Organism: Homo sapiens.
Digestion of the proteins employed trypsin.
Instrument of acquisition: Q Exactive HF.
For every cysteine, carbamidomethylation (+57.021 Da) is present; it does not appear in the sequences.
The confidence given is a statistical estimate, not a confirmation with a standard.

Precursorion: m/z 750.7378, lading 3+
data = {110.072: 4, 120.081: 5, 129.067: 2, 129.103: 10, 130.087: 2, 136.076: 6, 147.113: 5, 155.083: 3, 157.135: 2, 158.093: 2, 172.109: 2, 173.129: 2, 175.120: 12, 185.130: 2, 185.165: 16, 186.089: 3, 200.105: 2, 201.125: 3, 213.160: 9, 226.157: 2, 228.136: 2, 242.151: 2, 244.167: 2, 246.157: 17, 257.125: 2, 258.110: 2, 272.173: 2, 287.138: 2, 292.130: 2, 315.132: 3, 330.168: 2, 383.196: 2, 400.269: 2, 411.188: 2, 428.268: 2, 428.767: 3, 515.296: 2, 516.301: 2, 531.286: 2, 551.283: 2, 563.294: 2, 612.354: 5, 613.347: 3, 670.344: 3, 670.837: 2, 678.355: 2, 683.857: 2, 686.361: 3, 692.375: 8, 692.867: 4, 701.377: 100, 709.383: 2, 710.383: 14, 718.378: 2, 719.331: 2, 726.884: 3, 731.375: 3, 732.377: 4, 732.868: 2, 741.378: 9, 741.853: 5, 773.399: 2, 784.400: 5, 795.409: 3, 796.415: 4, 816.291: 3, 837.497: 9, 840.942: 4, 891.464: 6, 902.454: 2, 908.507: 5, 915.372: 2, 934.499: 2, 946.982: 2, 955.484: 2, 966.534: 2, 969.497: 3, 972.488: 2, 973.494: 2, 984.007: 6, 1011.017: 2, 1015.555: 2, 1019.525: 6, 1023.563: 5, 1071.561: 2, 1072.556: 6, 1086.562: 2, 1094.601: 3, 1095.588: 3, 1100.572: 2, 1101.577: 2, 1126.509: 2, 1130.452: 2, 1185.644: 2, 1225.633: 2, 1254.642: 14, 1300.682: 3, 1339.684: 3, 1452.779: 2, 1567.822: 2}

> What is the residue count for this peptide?
A total of 21 residues.

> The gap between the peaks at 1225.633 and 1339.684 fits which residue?
Observed difference: 114.051. Matching residue: asparagine (N). Residue mass: 114.043.

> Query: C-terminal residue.
Lysine, symbol K.

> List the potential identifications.
VLAGQTLDINMAGEPKPDRPK - almost certain

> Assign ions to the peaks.
129.103 y1-H2O; 130.087 y1-NH3; 147.113 y1; 185.165 a2; 213.160 b2; 226.157 y2-H2O; 242.151 internal LAG; 244.167 y2; 257.125 internal AGQ; 258.110 internal AGE; 287.138 internal GQT; 330.168 internal TLD; 400.269 y3; 515.296 y4; 612.354 y5; 670.344 y12²⁺; 718.378 y13-NH3²⁺; 726.884 y13²⁺; 784.400 y14²⁺; 837.497 y7; 840.942 y15²⁺; 891.464 y16²⁺; 946.982 y17-NH3²⁺; 955.484 y17²⁺; 966.534 y8; 984.007 y18²⁺; 1011.017 y19-NH3²⁺; 1019.525 y19²⁺; 1023.563 y9; 1094.601 y10; 1225.633 y11; 1339.684 y12; 1452.779 y13

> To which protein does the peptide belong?
RNA-binding protein Raly (RALY, Q9UKM9), residues 79 to 99.

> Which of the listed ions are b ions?
b2.

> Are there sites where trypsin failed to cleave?
None.

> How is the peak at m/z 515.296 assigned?
You are looking at y4 at m/z 515.296, which corresponds to the last 4 residues (DRPK), charge 1+.